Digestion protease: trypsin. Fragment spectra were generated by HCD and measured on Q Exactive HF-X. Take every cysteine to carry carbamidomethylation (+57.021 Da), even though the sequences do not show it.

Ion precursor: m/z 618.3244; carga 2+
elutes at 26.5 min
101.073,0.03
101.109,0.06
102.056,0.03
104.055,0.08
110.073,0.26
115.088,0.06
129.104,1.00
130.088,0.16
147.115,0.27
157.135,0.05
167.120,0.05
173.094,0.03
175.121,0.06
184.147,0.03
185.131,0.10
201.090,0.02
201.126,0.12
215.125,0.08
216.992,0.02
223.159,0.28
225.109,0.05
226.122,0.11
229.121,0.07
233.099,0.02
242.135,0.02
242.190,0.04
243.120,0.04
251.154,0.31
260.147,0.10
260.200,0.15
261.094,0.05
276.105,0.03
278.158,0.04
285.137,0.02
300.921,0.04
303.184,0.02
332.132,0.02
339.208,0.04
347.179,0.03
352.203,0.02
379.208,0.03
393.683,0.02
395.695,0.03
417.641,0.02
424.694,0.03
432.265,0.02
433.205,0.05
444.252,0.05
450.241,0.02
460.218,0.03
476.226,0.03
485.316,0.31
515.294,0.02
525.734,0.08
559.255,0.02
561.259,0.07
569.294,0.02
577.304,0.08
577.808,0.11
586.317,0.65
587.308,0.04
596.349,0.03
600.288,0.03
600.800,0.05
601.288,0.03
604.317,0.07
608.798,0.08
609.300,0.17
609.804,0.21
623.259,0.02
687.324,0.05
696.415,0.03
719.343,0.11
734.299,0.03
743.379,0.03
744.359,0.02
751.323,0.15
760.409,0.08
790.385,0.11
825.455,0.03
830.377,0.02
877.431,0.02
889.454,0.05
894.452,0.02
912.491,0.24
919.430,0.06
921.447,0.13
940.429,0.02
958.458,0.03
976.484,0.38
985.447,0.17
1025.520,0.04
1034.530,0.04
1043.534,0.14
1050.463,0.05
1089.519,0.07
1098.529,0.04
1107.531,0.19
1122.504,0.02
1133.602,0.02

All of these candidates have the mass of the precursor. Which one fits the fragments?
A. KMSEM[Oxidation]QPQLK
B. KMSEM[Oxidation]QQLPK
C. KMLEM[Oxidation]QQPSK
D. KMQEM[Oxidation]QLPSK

A, that is, KMSEM[Oxidation]QPQLK.

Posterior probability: 90%
Interpreted peaks: {"y1 +K": 147.12, "y2 +L": 260.20, "y4 +PQ": 485.32, "y6 +M[Oxidation]Q": 760.41, "y7 +E": 889.45, "y8 +S": 976.48, "y9 +M": 1107.53, "b2 +KM": 260.15, "b3 +S": 347.18, "b4 +E": 476.23, "b5 +M[Oxidation]": 623.26, "b6 +Q": 751.32, "b7²⁺ +P": 424.69, "b9 +QL": 1089.52, "y1-H2O": 129.10, "y1-NH3": 130.09, "y2-H2O": 242.19, "y5-NH3": 596.35, "y6-CH4SO": 696.42, "y6-NH3": 743.38, "y7-CH4SO": 825.46, "y8-CH4SO": 912.49, "y9-CH4SO": 1043.53, "b2-H2O": 242.14, "b2-NH3": 243.12, "b6-CH4SO": 687.32, "b6-NH3": 734.30, "b7-H2O": 830.38, "b9-CH4SO": 1025.52, "a1": 101.11, "precursor-CH4SO²⁺": 586.32, "precursor-NH3²⁺": 609.80, "internal PQL": 339.21, "Q immonium": 101.07, "E immonium": 102.06, "M immonium": 104.06}
Probable second peptide in the scan: HLTTDM[Oxidation]AATMK (2+), giving b2 251.15, y2 278.16, b3 352.20, y3 379.21, y4 450.24, y9 985.45, y10 1098.53